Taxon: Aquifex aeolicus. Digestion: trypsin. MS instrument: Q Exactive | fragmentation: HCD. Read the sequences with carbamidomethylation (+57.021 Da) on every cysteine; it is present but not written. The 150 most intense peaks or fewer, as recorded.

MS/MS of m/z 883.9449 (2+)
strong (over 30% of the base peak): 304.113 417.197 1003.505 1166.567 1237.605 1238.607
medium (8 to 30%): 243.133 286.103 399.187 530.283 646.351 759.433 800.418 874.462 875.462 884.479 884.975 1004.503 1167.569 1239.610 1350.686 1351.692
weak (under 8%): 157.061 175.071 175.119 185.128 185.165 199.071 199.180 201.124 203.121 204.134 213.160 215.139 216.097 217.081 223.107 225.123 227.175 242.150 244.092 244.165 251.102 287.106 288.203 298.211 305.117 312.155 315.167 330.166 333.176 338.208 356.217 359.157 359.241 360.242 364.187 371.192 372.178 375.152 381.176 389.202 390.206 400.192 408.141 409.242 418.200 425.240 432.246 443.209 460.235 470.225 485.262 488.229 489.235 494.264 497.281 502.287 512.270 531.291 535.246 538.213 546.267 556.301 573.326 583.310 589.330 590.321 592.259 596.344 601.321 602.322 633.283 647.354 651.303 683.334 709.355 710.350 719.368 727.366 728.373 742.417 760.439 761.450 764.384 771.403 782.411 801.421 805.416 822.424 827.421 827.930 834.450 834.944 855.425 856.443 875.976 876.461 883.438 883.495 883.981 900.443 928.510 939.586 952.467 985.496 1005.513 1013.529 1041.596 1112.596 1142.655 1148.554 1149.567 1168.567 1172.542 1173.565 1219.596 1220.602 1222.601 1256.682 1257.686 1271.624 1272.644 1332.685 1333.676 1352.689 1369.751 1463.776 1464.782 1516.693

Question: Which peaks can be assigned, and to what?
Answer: 175.119 y1 +R, 288.203 y2 +I, 359.241 y3 +A, 589.330 y5 +TE, 646.351 y6 +G, 759.433 y7 +L, 874.462 y8 +D, 1003.505 y9 +E, 1166.567 y10 +Y, 1237.605 y11 +A, 1350.686 y12 +I, 1463.776 y13 +L, 175.071 b2 +SS, 304.113 b3 +E, 417.197 b4 +L, 530.283 b5 +I, 601.321 b6 +A, 764.384 b7 +Y, 985.496 y9-H2O, 1148.554 y10-H2O, 1219.596 y11-H2O, 1332.685 y12-H2O, 157.061 b2-H2O, 286.103 b3-H2O, 399.187 b4-H2O, 512.270 b5-H2O, 583.310 b6-H2O, 389.202 a4, 502.287 a5, 573.326 a6, 185.128 internal IA, 199.071 internal SE-H2O, 199.180 internal LI-CO, 215.139 internal EL-CO, 217.081 internal SE, 225.123 internal EL-H2O, 227.175 internal LI, 243.133 internal EL, 298.211 internal LIA, 312.155 internal SEL-H2O, 330.166 internal SEL, 338.208 internal ELI-H2O, 356.217 internal ELI, 359.157 internal GTEA, 408.141 internal YED, 287.106 b3-H2O M+1, 305.117 b3 M+1, 360.242 y3 M+1, 390.206 a4 M+1, 400.192 b4-H2O M+1, 418.200 b4 M+1, 531.291 b5 M+1, 602.322 b6 M+1, 647.354 y6 M+1, 760.439 y7 M+1, 875.462 y8 M+1, 876.461 y8 M+2, 1004.503 y9 M+1, 1005.513 y9 M+2, 1149.567 y10-H2O M+1, 1167.569 y10 M+1, 1168.567 y10 M+2, 1220.602 y11-H2O M+1, 1238.607 y11 M+1, 1239.610 y11 M+2, 1351.692 y12 M+1, 1352.689 y12 M+2, 1464.782 y13 M+1

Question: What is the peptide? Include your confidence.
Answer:
- SSELIAYEDLGTEAIR (confident, 99%)

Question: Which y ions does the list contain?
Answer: y1, y2, y3, y5, y6, y7, y8, y9, y10, y11, y12 and y13.

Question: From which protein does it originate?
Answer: C-terminal fumarate hydratase, class I (fumX, O67590), residues 137 to 152.

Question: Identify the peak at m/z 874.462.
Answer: That's y8 at m/z 874.462, in other words the last 8 residues (DLGTEAIR), charge 1+.